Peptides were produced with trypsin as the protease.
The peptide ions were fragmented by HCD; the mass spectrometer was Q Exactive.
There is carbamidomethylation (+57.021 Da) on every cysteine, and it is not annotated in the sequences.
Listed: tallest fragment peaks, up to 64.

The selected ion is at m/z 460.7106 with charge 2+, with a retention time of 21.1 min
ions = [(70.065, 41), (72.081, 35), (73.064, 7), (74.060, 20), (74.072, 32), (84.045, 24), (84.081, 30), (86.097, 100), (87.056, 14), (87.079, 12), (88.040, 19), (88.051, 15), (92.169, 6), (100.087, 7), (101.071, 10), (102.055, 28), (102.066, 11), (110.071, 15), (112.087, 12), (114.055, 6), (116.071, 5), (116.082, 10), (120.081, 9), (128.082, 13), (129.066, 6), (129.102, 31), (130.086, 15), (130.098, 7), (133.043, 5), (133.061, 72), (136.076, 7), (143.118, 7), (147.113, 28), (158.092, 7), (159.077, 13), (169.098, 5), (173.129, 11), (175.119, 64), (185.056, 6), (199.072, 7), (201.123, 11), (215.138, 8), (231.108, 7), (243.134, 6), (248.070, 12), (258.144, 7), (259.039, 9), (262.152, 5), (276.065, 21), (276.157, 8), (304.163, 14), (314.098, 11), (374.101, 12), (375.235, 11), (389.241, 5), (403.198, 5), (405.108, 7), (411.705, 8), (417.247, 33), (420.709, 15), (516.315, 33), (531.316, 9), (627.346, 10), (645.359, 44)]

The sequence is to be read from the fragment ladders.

The precursor has m/z 460.7106 and charge 2+, which gives a neutral mass of 919.407 Da.

y series read C-terminus first; origin at water plus a proton (19.018):
y1 175.119: +156.101 = R
y2 304.163: +129.044 = E
y3 417.247: +113.084 = L/I
y4 516.315: +99.068 = V
y5 645.359: +129.044 = E
MH+ - last y ion: 275.05 = a gap, perhaps C(+57.02) + D

Start at 1.007 (a proton) and follow the b series from the N-terminus:
b2 276.065: +275.058 = a gap, perhaps C(+57.02) + D
b3 405.108: +129.043 = E

So far the sequence reads [275.058 Da]EVLER, with masses in place of the unread parts. Leu and Ile weigh the same, so both are written L.

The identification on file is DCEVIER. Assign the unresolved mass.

The gap of 275.058 is DC[Carbamidomethyl], calculated 275.058.
Peptide mass: 919.407 Da (calculated).

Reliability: confident, 99%
Assignments: y1 at 175.119, y2 at 304.163, y3 at 417.247, y4 at 516.315, y5 at 645.359, y6++ at 403.198, b2 at 276.065, b3 at 405.108, y1-NH3 at 158.092, y5-H2O at 627.346, a1 at 88.040, a2 at 248.070, Imm-V at 72.081, Imm-E-H2O at 84.045, Imm-L/I at 86.097, Imm-E at 102.055, Imm-R-NH3 at 112.087, Imm-C(cam) at 133.043